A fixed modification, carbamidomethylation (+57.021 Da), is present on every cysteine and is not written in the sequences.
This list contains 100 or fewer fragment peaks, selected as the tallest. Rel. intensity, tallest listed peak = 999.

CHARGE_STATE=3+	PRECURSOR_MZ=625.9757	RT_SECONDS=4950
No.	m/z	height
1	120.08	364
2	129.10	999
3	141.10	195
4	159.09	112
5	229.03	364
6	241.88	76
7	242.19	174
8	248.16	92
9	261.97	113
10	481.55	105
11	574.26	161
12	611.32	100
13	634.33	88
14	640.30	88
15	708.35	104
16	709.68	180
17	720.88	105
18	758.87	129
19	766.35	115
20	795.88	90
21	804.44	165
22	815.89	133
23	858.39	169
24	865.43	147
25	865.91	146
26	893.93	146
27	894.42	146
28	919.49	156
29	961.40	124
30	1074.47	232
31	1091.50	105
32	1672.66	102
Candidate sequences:
  KCGDLEEELKNVTNNL, probability 0.90
Modifications: only the fixed ones; Chemical formula: C77H130N22O30S; Calculated monoisotopic mass: 1874.9044 Da; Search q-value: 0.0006; From protein: Tropomyosin alpha-4 chain (TPM4, P67936); Protein's organism: Homo sapiens; Precursor neutral mass: 1874.905 Da; Residues whose order the peaks leave open: K1-L5, K10-V12, N15-L16
Fragment ions: 1074.47 is b9, 574.26 is b5, 865.91 is y15-NH3++, 815.89 is b14++, 758.87 is b13++, 961.40 is b8, 708.35 is b12++

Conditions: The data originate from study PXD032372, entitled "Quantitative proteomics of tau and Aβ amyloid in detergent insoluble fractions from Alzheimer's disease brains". The sample is from Homo sapiens. Proteins were cut into peptides with Lys-N. These are HCD spectra acquired on Orbitrap Eclipse.